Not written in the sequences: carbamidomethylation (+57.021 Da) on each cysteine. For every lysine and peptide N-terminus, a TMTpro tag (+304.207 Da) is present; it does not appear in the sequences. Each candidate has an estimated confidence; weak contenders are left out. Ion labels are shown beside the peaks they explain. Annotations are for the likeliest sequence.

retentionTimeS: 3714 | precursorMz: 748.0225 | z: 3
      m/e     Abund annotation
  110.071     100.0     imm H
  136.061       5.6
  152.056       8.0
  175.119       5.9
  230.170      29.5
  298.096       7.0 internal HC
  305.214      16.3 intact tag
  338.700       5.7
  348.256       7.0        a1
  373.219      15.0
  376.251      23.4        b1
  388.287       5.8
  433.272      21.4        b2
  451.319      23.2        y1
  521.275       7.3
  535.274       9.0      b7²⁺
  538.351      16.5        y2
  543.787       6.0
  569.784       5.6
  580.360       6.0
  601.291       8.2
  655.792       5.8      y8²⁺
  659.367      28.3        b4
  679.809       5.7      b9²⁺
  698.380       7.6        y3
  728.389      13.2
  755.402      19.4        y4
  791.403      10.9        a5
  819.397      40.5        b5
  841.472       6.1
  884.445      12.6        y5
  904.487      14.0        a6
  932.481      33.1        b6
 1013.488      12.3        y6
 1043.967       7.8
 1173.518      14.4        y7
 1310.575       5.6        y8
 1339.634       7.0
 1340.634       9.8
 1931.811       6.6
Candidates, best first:
#1 AGPECLHCEEGCSK: 0.99
Molecular formula: C79[13C]14H150N22[15N]4O31S3
Monoisotopic mass: 2241.0474 Da
From protein: NF-X1-type zinc finger protein NFXL1 (NFXL1, Q6ZNB6)
Residues: 694-707
Order not fixed by the main ion series: P3-E4

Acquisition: Sample from Homo sapiens. Digestion enzyme: trypsin. Run on Orbitrap Exploris 480, fragmented with HCD.